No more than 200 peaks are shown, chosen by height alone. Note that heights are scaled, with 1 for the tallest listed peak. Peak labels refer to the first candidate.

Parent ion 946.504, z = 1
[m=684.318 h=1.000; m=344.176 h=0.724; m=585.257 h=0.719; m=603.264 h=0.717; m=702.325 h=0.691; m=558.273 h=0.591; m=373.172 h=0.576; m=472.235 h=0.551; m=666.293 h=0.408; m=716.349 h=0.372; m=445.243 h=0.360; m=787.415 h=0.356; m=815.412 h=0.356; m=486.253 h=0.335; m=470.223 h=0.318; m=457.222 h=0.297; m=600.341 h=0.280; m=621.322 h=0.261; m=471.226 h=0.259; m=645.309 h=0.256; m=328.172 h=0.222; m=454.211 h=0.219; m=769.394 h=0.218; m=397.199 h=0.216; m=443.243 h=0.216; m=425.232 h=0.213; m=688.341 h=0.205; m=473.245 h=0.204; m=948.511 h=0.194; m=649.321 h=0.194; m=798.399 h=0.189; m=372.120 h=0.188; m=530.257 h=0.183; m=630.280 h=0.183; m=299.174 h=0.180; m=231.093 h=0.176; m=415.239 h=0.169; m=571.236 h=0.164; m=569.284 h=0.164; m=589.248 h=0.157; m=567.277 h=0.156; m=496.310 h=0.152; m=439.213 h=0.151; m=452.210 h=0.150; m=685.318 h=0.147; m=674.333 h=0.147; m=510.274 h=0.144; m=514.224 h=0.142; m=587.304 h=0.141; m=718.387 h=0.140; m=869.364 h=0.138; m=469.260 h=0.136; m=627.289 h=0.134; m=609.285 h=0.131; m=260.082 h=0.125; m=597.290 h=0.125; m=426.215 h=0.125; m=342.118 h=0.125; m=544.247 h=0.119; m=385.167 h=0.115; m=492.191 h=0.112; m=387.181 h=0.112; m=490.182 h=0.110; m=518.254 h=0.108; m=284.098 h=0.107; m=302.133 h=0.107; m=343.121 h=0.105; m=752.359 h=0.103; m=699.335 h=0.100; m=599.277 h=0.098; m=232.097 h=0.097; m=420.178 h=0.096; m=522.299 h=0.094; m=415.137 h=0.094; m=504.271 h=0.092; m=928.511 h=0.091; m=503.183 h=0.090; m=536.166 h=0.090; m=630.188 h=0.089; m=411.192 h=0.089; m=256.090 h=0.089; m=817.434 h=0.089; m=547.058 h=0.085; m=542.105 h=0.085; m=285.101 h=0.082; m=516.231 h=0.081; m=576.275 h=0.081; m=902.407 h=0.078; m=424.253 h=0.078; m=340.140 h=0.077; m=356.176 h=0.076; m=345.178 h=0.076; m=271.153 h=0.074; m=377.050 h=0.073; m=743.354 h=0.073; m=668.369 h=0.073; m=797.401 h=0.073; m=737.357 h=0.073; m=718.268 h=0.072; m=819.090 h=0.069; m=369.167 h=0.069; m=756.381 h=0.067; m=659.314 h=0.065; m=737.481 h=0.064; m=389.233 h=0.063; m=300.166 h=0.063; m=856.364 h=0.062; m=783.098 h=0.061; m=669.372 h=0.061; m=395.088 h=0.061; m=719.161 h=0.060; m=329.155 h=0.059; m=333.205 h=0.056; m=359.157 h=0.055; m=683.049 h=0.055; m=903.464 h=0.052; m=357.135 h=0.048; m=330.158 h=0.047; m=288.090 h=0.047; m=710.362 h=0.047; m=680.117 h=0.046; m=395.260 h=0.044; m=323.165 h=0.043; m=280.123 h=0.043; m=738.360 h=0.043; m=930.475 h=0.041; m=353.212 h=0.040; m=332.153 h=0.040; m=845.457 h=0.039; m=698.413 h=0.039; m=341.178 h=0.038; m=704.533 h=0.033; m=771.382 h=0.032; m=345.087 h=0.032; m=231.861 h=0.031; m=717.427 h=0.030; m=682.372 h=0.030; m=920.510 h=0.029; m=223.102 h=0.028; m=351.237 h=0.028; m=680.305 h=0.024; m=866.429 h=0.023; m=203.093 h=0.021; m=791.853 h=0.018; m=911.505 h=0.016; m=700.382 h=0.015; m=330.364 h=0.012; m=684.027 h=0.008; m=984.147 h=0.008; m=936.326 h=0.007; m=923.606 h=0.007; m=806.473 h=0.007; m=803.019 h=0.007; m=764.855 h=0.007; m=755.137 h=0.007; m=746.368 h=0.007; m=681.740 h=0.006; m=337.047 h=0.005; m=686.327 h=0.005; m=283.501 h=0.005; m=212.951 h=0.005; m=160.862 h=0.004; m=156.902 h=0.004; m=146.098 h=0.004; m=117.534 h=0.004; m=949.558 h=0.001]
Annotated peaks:
203.093: a2
231.093: b2
260.082: internal DSG
302.133: internal VDS
344.176: b3
345.178: b3 isotope
359.157: internal VDSG
373.172: internal DSGI
389.233: y4
425.232: b4-H2O
443.243: b4
457.222: internal ELVD
486.253: y5-H2O
504.271: y5
558.273: b5
627.289: b6-H2O
645.309: b6
674.333: a7
684.318: b7-H2O
685.318: b7-H2O isotope
686.327: b7-H2O 2nd isotope
698.413: y7-H2O
702.325: b7
787.415: a8
797.401: b8-H2O
815.412: b8
845.457: y8
928.511: parent-H2O
Top candidate: TELVDSGIL (confidence 0.99)
Molecular formula: C41H71N9O16; Share of listed intensity explained: 32%; Bonds covered: 8 of 8; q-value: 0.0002; From protein: Desmoplakin (DSP, P15924); Residues: 2220-2228; Measured neutral mass: 945.497 Da; Order not shown by the fragments: none

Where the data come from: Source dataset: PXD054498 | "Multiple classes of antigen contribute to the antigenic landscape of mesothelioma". The sample was sourced from Homo sapiens. Sample details: material: pleural effusion cells; clinical group: epithelioid malignant pleural mesothelioma; extract: HLA class I peptides (W6/32 immunoprecipitation). No digest: the peptides were measured without adding a protease. Acquisition instrument: Bruker Daltonics timsTOF series.